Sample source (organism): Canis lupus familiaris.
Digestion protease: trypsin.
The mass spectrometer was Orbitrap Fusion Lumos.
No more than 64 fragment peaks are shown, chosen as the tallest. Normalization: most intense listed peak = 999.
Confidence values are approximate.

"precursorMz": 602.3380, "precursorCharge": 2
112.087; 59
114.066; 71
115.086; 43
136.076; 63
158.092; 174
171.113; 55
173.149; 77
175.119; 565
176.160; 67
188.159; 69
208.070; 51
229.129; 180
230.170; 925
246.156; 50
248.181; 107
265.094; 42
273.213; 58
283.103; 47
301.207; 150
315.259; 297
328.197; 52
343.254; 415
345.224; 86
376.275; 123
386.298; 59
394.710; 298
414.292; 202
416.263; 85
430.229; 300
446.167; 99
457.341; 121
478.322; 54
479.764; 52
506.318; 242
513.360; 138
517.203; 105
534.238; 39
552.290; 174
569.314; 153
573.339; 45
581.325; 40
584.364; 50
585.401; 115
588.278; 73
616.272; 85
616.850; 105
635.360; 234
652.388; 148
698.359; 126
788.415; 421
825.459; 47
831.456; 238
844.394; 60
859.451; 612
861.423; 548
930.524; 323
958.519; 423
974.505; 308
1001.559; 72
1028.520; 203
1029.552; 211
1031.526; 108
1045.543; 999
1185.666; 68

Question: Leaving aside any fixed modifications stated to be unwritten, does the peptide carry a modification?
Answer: Yes, this peptide carries a TMT 6/10/11-plex tag on the N-terminus and oxidation on H4.

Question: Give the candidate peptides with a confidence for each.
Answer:
- (+229.16)-LYEH(+15.99)LQR, probability 90%

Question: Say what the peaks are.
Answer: 112.087 [R-NH3 immonium], 136.076 [Y immonium], 158.092 [y(1)-NH3+], 175.119 [y(1)+], 230.170 [intact tag], 315.259 [a(1)+], 343.254 [b(1)+], 394.710 [b(4)++], 416.263 [y(3)+], 446.167 [internal YEH(+15.99)], 478.322 [a(2)+], 506.318 [b(2)+], 552.290 [y(4)-NH3+], 569.314 [y(4)+], 635.360 [b(3)+], 698.359 [y(5)+], 788.415 [b(4)+], 844.394 [y(6)-NH3+], 861.423 [y(6)+], 1001.559 [a(6)+], 1029.552 [b(6)+]

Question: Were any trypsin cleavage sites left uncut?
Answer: Missed cleavages: none.

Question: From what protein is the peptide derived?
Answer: Cullin-9 (CUL9, A0A8C0N1E3), residues 1508 to 1514.

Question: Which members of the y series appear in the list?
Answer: y1, y3, y4, y5 and y6.